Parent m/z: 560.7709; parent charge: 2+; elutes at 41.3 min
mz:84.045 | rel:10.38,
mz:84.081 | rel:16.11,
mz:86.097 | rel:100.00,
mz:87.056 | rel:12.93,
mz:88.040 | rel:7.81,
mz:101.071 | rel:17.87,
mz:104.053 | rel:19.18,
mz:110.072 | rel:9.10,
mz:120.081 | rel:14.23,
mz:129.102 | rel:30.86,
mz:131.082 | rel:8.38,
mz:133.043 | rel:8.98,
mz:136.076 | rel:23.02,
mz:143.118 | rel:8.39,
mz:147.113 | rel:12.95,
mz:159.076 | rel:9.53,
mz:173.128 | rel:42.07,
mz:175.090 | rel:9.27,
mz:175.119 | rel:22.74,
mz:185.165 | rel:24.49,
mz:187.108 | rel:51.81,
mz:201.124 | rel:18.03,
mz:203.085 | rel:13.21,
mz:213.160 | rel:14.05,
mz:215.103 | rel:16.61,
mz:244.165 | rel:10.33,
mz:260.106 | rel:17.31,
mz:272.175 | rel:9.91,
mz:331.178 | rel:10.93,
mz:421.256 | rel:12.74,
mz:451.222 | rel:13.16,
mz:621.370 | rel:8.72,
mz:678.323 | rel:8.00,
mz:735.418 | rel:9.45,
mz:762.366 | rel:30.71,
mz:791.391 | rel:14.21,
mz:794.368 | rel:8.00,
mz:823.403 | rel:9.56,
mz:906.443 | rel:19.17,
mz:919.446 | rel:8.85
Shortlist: {"DVAEEISTEK": "60%"}
Annotation: 86.097 L/I immonium, 187.108 a(2), 129.102 y(1)-H2O, 906.443 y(8), 215.103 b(2), 84.081 K-NH3 immonium, 147.113 y(1), 84.045 E-H2O immonium, 88.040 a(1)

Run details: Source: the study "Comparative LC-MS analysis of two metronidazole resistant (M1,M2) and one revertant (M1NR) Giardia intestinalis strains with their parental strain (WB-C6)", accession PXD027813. The sample was taken from Giardia lamblia ATCC 50803. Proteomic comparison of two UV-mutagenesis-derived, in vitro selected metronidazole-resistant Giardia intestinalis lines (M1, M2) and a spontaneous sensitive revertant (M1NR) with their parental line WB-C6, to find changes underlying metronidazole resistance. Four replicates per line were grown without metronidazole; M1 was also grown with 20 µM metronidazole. Experimental condition: material: trophozoite cells; medium: TYI-S-33; strain: WB-C6; genotype: parental, metronidazole sensitive. The digestion used trypsin. Measured on Q Exactive Plus (HCD).